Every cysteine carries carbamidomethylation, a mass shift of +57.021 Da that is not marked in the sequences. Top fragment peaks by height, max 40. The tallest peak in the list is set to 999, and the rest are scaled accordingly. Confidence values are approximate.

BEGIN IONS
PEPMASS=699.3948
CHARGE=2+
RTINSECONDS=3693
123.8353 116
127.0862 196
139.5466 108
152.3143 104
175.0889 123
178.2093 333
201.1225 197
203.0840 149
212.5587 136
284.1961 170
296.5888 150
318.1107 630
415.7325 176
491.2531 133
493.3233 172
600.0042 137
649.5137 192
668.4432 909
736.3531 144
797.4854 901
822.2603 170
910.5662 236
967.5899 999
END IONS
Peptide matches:
  AMDLGIQ(deam)PLAVIR, very high, 99%
Elemental formula: C62H108N16O18S | Bonds covered: 6 of 12 | Order taken from the database: A1-M2, P8-R13
Explained peaks: 967.5899 = y9, 668.4432 = y6, 797.4854 = y7, 318.1107 = b3, 910.5662 = y8, 284.1961 = internal LGI, 203.0840 = b2, 175.0889 = a2

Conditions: Protease for the digest: trypsin. Instrument: Orbitrap Fusion Lumos (fragmentation by HCD).